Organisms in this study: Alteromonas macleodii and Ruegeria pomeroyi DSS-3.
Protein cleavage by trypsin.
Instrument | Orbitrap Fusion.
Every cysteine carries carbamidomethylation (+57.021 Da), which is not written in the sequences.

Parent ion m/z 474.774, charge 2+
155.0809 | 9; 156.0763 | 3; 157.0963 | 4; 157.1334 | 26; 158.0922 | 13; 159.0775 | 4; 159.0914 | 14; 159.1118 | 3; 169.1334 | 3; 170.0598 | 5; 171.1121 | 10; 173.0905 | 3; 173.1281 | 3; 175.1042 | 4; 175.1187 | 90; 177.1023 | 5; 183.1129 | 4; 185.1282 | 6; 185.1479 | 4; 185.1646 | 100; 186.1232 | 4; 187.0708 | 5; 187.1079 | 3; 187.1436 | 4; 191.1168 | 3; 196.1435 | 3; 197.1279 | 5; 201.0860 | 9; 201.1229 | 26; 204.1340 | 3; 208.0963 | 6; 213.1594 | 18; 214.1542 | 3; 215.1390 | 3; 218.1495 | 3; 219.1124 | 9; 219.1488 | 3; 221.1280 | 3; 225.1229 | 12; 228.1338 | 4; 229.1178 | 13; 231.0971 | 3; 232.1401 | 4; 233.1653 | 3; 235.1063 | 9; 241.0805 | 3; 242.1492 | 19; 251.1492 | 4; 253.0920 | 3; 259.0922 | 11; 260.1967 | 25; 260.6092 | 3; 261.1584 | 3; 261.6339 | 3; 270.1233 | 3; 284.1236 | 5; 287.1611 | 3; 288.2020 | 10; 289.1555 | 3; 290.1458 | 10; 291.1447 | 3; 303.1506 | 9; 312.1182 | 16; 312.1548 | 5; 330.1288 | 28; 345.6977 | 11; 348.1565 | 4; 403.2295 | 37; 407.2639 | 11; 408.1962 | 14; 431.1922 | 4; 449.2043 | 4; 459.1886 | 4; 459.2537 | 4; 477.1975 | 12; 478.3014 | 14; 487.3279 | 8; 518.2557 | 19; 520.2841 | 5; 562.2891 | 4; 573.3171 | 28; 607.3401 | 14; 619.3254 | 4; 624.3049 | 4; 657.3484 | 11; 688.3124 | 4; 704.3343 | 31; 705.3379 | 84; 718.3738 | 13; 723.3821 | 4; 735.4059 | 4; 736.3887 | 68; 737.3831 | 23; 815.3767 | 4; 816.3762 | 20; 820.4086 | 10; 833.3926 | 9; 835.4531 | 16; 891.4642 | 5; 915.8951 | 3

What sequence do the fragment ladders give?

Precursor record: m/z 474.774 | charge 2+ | neutral mass 947.533 Da.

We read the y series from the C-terminus, starting from water plus a proton (19.018):
y2 260.1967: +241.1789 = possibly K + L/I (order not shown)
y3 407.2639: +147.0672 = F
y4 478.3014: +71.0375 = A
y5 607.3401: +129.0387 = E
y6 736.3887: +129.0486 = E
y7 835.4531: +99.0644 = V
From the last y ion to the whole peptide (MH+): 113.09 = L/I

That gives LVEEAF{241.1789}; these steps do not settle the rest. L is written for L/I.

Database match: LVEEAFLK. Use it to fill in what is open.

241.1789 Da is LK, whose residues add up to 241.179.
Total: 947.533 Da calculated, 947.533 Da from the precursor.

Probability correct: 99%
Explained peaks: y2 (260.20); y3 (407.26); y4 (478.30); y5 (607.34); y6 (736.39); y7 (835.45); b2 (213.16); y6-H2O (718.37); a2 (185.16); EEA-H2O internal (312.12); EEA internal (330.13); EAF internal (348.16); EEAF internal (477.20)